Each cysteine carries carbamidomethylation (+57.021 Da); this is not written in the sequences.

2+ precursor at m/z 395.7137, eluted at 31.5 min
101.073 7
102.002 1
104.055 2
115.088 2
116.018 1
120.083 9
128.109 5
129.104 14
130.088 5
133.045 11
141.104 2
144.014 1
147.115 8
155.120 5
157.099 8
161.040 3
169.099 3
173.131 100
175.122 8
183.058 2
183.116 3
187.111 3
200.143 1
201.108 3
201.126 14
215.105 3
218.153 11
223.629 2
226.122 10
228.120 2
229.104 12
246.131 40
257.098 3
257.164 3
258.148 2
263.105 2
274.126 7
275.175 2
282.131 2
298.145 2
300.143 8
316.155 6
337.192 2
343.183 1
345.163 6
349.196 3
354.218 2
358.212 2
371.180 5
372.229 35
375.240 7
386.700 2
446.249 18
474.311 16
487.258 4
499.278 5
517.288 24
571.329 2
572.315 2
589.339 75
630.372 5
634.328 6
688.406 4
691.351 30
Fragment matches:
ion	m/z
imm Q	101.073
imm F	120.083
a2	129.104
y1-NH3	130.088
y1	147.115
b2	157.099
y2-H2O	257.164
y2-NH3	258.148
y2	275.175
y3-H2O	354.218
y3	372.229
y4	487.258
y5	634.328
y6	691.351
Potential peptides:
- VGFDPQK	very high
Modified residues: none
Elemental formula: C36H55N9O11
Theoretical neutral mass: 789.4021 Da
Mass error: +13.6 ppm
Cleavages seen: 6 of 6
Species: Brochothrix thermosphacta
Neutral mass: 789.413 Da
Further peaks fit a co-eluting peptide: TVDVTVR, 2+, precursor 395.23. Ions: y1 175.122, b2 201.126, b3 316.155, y3 375.240, y4 474.311, y5 589.339, y6 688.406

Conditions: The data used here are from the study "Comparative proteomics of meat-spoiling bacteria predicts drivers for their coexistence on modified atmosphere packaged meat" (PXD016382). Sample conditions: material: bacterial cells; medium: meat simulation medium; time: exponential growth phase. For digestion, trypsin was used. Note that the data were acquired on Q Exactive HF-X with HCD fragmentation.